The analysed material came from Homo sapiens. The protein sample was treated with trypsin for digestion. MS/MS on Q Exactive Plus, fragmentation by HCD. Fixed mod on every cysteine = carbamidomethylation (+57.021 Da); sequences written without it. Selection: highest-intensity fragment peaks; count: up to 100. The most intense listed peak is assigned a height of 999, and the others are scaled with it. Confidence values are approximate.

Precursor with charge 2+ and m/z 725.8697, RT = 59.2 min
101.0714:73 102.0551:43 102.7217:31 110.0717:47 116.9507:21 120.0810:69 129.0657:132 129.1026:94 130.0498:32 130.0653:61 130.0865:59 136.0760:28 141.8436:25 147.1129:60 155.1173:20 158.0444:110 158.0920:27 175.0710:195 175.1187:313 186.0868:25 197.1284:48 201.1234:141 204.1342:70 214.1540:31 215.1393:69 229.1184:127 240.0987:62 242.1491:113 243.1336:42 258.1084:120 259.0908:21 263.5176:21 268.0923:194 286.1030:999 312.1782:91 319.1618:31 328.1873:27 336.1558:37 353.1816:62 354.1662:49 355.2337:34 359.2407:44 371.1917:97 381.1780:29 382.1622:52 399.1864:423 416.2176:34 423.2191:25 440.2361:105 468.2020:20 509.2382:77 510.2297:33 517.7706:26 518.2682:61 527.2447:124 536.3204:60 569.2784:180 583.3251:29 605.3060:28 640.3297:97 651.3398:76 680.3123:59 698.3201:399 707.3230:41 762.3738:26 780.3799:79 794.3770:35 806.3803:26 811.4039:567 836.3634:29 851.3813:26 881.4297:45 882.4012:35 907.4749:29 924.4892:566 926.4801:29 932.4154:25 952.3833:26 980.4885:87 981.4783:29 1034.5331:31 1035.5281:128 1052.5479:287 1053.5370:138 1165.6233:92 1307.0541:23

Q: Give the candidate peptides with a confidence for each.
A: [+27.9949]-EQLQLLEEQHR, 90%

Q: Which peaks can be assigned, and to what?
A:
286.1030 b2
811.4039 y6
924.4892 y7
399.1864 b3
698.3201 y5
175.1187 y1
1052.5479 y8
268.0923 b2-H2O
569.2784 y4
1035.5281 y8-NH3
527.2447 b4
258.1084 a2
242.1491 int QL
158.0444 b1
440.2361 y3
640.3297 b5
371.1917 a3
1165.6233 y9
312.1782 y2
509.2382 b4-H2O
101.0714 Imm-Q
215.1393 int LE-CO
518.2682 y8-NH3^2
680.3123 y5-H2O
382.1622 b3-NH3
110.0717 Imm-H
102.0551 Imm-E
243.1336 int LE
794.3770 y6-NH3
355.2337 int LQL
130.0498 a1
1034.5331 y8-H2O
214.1540 int QL-CO
381.1780 b3-H2O
583.3251 y9^2
158.0920 y1-NH3
517.7706 y8-H2O^2
259.0908 int EE

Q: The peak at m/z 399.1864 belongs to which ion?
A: Ion: b3. m/z: 399.1864. Corresponds to the first 3 residues (EQL), charge 1+.

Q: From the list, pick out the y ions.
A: y1, y2, y3, y4, y5, y6, y7, y8 and y9.

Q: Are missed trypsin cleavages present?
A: Zero.

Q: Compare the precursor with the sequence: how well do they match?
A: The deviation from the calculated m/z of 725.8679 is +2.5 ppm.